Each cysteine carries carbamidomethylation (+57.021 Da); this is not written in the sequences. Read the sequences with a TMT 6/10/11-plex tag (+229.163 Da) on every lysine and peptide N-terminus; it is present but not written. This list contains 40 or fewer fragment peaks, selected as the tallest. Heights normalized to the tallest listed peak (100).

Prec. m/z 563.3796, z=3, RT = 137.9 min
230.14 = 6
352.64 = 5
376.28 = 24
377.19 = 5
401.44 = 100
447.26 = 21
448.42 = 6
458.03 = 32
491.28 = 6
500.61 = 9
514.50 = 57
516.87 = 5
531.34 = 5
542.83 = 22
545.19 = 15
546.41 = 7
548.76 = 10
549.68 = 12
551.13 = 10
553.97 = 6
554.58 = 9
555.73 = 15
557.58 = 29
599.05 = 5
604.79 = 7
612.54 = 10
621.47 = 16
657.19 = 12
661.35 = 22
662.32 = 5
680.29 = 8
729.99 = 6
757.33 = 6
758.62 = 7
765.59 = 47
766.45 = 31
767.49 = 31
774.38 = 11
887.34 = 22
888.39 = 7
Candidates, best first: {"VKDLLTLAK": "confident"}
Chemical formula: C70[13C]12H145N14[15N]3O19
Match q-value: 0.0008
Protein: Cytospin-A (SPECC1L, Q69YQ0)
Location: 185-193
Measured neutral mass: 1687.117 Da
Ion assignments:
  401.44 b3++
  514.50 b5++
  458.03 b4++
  557.58 p-H2O+++
  376.28 y1
  887.34 y6
  661.35 y4
  447.26 y2
  621.47 b7++
  555.73 b6-H2O++
  657.19 b8++
  774.38 y5
  612.54 b7-H2O++
  680.29 y8++
  888.39 y6 isotope
  448.42 y2 isotope
  377.19 y1 isotope
  662.32 y4 isotope

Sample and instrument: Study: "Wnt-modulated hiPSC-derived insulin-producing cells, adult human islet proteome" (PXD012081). The biological source of the sample is Homo sapiens. Sample conditions: run type: fraction series; material: hiPSC-derived pancreatic endocrine cells and adult pancreatic islets (mixed in TMT pool); extract: basic pH reversed-phase peptide fraction. The sample was digested using trypsin. Acquisition: CID on Orbitrap Fusion. The fragment scans are low resolution (about ±0.5 m/z).